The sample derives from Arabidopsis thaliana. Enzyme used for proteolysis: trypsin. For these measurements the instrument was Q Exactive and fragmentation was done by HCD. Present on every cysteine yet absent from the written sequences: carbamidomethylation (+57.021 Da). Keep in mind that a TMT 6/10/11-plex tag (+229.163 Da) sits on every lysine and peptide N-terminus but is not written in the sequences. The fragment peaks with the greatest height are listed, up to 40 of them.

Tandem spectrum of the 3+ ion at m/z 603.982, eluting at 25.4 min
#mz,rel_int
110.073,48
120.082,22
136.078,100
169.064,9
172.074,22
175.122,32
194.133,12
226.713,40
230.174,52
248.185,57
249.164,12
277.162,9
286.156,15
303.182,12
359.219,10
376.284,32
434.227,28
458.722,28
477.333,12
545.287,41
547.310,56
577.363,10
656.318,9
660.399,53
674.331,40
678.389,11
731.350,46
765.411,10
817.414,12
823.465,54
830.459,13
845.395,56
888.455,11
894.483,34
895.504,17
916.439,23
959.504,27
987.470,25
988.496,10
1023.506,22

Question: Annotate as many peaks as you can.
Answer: y1 +R at 175.122 | y2 +Q at 303.182 | y3 +M at 434.227 | y4 +L at 547.310 | y5 +I at 660.399 | y6 +Y at 823.465 | b1 +E at 359.219 | b3 +GE at 545.287 | b4 +E at 674.331 | b5 +G at 731.350 | b6 +N at 845.395 | b7 +A at 916.439 | b8 +A at 987.470 | y2-17 at 286.156 | b4-18 at 656.318 | a6 at 817.414 | int(GN) at 172.074 | int(YI-28) at 249.164 | int(YI) at 277.162 | immonium Y at 136.078 | whole tag at 230.174

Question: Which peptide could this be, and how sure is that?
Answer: EGEEGNAAYILMQR (almost certain)

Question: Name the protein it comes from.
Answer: Glutathione synthetase, chloroplastic (GSH2, P46416), residues 453 to 466; it is shared, with other genes numbering 4.

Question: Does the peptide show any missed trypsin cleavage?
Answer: Missed sites: 0.

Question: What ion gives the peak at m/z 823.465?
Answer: m/z 823.465, ion y6, the last 6 residues (YILMQR), charge 1+.